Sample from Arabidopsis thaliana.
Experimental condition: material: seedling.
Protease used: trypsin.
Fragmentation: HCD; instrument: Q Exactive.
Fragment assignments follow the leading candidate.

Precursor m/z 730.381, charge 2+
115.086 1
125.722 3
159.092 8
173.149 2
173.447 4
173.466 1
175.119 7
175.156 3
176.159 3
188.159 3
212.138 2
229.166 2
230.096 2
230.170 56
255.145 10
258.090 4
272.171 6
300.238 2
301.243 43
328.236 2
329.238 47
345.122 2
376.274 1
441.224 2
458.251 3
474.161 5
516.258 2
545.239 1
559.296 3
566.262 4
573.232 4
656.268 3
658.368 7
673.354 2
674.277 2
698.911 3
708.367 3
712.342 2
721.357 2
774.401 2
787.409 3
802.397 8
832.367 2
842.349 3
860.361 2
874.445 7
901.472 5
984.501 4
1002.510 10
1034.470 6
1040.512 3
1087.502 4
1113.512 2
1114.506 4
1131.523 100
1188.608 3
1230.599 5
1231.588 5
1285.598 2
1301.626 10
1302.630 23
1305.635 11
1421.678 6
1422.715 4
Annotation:
175.12: y1
272.17: y2
458.25: y3
559.30: y4
658.37: y5
787.41: y6
874.45: y7
1034.47: y8
1131.52: y9
566.26: y9(2+)
329.24: b1
673.35: b4
802.40: b5
901.47: b6
1002.51: b7
255.15: y2-NH3
441.22: y3-NH3
1113.51: y9-H2O
1114.51: y9-NH3
984.50: b7-H2O
301.24: a1
774.40: a5
230.10: int PC[+57.0215]-CO
258.09: int PC[+57.0215]
345.12: int PC[+57.0215]S
474.16: int PC[+57.0215]SE
573.23: int PC[+57.0215]SEV
674.28: int PC[+57.0215]SEVT
159.09: immonium W
230.17: cleaved tag
Call: [+229.1629]-VPC[+57.0215]SEVTWPR (confidence 99%)
PTMs: a TMT 6/10/11-plex tag on the N-terminus and carbamidomethylation on C3 | Chemical formula: C62[13C]4H103N16[15N]O18S | Matched intensity: 74% | Bonds covered: 9 of 9 | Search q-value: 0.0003 | Order taken from the database: none